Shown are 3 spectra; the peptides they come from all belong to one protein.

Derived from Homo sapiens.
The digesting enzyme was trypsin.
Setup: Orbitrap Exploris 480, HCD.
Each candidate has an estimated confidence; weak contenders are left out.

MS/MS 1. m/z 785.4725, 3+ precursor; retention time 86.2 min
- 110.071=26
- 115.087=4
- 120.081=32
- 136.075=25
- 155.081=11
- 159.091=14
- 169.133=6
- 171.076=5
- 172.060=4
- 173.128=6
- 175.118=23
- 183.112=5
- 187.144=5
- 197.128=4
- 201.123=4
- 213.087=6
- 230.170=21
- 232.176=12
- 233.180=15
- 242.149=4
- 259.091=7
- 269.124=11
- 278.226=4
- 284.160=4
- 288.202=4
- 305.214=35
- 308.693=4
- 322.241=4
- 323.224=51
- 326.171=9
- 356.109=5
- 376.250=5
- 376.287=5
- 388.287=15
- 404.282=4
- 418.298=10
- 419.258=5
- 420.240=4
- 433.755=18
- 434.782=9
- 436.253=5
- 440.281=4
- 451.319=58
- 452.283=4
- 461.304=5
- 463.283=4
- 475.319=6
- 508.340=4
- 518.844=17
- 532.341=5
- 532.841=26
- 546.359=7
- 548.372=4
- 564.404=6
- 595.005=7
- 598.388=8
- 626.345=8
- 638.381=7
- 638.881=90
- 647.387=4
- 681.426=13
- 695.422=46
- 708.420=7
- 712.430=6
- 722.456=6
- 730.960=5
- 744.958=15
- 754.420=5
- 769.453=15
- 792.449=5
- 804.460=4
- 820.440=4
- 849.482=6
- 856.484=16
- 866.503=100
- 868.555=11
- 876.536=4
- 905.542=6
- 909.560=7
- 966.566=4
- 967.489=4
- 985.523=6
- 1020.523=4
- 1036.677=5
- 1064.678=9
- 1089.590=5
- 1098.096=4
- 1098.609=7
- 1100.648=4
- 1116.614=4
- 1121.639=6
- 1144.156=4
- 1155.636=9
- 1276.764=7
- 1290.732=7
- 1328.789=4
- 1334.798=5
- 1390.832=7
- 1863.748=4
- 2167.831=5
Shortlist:
1) (tmtpro)-MK(tmtpro)PVPDLVPGNFK(tmtpro), 0.99
Interpreted peaks: 451.319 is y1, 598.388 is y2, 712.430 is y3, 769.453 is y4, 866.503 is y5, 433.755 is y5^2+, 1290.732 is y9, 436.253 is b1, 868.555 is b2, 434.782 is b2^2+, 1064.678 is b4, 532.841 is b4^2+, 1276.764 is b6, 638.881 is b6^2+, 695.422 is b7^2+, 744.958 is b8^2+, 849.482 is y5-NH3, 1036.677 is a4, 155.081 is internal-PG, 169.133 is internal-PV-CO, 197.128 is internal-PV, 213.087 is internal-PD, 269.124 is internal-PGN, 326.171 is internal-PDL, 120.081 is imm(F), 305.214 is intact tag

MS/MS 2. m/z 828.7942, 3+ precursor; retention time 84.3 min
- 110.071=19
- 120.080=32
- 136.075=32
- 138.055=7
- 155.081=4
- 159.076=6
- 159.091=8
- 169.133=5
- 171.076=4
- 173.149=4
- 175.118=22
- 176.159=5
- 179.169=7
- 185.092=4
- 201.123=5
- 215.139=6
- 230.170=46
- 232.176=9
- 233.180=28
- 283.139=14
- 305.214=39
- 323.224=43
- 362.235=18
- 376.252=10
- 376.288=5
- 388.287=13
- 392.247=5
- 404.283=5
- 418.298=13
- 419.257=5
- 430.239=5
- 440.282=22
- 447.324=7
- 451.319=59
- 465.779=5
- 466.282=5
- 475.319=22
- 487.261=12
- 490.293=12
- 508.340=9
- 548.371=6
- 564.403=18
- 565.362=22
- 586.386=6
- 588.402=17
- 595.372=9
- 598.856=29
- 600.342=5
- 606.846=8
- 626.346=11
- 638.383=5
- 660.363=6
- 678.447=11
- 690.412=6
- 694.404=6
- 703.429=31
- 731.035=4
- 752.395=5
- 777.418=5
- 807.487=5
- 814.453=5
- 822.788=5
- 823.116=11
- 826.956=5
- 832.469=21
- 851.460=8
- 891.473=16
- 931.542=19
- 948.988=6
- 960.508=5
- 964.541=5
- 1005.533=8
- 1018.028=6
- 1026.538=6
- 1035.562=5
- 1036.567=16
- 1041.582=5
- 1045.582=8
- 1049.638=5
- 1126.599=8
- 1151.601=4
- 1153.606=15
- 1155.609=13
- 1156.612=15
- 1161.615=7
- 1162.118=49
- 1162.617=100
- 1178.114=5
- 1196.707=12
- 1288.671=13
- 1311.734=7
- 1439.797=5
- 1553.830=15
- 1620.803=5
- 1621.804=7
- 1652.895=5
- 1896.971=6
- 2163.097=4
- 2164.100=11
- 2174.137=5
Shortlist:
1) (tmtpro)-GLIDEVNQDFTNRINK(tmtpro), 0.99
Interpreted peaks: 451.319 is y1, 565.362 is y2, 678.447 is y3, 1049.638 is y6, 1196.707 is y7, 598.856 is y7^2+, 1311.734 is y8, 1439.797 is y9, 1553.830 is y10, 777.418 is y10^2+, 1652.895 is y11, 826.956 is y11^2+, 891.473 is y12^2+, 1896.971 is y13, 948.988 is y13^2+, 1005.533 is y14^2+, 362.235 is b1, 475.319 is b2, 588.402 is b3, 703.429 is b4, 832.469 is b5, 931.542 is b6, 1045.582 is b7, 1288.671 is b9, 960.508 is b14^2+, 466.282 is y5-NH3^2+, 814.453 is b5-H2O, 1156.612 is b8-NH3, 447.324 is a2, 822.788 is parent-H2O^3+, 823.116 is parent-NH3^3+, 120.080 is imm(F), 305.214 is intact tag

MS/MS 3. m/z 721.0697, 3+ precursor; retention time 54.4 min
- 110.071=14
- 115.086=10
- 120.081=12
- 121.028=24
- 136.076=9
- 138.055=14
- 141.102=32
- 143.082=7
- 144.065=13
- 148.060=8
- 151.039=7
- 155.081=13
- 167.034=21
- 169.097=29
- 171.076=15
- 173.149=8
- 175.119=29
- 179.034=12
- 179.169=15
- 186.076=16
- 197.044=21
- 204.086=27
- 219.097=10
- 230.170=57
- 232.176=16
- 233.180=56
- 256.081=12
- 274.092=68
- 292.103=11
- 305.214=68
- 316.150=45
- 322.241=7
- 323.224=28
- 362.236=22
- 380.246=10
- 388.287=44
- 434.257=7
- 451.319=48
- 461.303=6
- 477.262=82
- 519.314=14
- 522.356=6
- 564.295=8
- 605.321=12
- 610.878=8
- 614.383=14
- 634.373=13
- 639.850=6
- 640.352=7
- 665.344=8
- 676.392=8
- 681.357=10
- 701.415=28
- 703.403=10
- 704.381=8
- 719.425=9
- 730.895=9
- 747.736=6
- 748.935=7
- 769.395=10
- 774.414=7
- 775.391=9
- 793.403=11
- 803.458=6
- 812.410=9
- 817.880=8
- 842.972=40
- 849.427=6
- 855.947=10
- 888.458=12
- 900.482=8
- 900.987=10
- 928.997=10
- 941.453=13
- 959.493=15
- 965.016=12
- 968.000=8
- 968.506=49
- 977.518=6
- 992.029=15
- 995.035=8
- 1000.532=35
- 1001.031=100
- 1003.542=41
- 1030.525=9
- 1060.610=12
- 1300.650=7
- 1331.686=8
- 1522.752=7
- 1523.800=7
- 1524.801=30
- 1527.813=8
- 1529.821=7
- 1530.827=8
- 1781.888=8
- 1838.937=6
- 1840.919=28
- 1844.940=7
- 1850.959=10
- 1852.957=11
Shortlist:
1) (tmtpro)-GDSTFESK(tmtpro)SYK(tmtpro), 0.99
Interpreted peaks: 451.319 is y1, 614.383 is y2, 701.415 is y3, 610.878 is y5^2+, 748.935 is y7^2+, 842.972 is y9^2+, 900.482 is y10^2+, 362.236 is b1, 477.262 is b2, 564.295 is b3, 665.344 is b4, 812.410 is b5, 941.453 is b6, 730.895 is b8^2+, 774.414 is b9^2+, 855.947 is b10^2+, 1529.821 is b9-H2O, 120.081 is imm(F), 136.076 is imm(Y), 305.214 is intact tag, 900.987 is y10^2+ M+1, 1530.827 is b9-H2O M+1

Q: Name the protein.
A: Fibrinogen alpha chain (FGA, P02671).

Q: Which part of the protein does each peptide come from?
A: GLIDEVNQDFTNRINK (72-87), MKPVPDLVPGNFK (226-238), GDSTFESKSYK (592-602).

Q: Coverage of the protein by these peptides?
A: 5% (40 of 866 residues).